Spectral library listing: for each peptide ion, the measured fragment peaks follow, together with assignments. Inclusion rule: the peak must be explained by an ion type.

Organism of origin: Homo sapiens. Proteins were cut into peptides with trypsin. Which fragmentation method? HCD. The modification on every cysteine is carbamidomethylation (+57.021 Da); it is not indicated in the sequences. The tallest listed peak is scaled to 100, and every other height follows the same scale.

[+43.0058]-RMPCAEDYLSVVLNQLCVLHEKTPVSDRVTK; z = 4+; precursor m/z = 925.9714
(136.076, 59) Y immonium
(200.114, 13) b1
(243.109, 13) internal NQ
(356.193, 11) internal LNQ
(503.331, 20) y4
(533.709, 15) b8²⁺
(588.239, 10) b4
(624.759, 24) b10-H2O²⁺
(659.278, 16) b5
(705.390, 14) y6
(788.322, 16) b6
(884.976, 15) y15²⁺
(885.474, 23) y15²⁺ isotope
(886.323, 10) b7-NH3
(901.514, 40) y8
(903.346, 100) b7
(941.515, 27) y16²⁺
(997.035, 11) y17-NH3²⁺
(1002.557, 20) y9
(1005.548, 14) y17²⁺
(1054.050, 16) y18-NH3²⁺
(1062.567, 47) y18²⁺
(1066.409, 45) b8
(1119.108, 57) y19²⁺
(1130.661, 14) y10
(1168.642, 24) y20²⁺
(1179.500, 15) b9
(1248.520, 41) b10-H2O
(1259.703, 14) y11
(1260.707, 15) y11 isotope
(1261.697, 16) y22²⁺
(1262.190, 28) y22²⁺ isotope
(1266.529, 20) b10
(1365.598, 29) b11
(1396.760, 22) y12
(1464.672, 10) b12
(1509.851, 12) y13
Estimated probability: 99%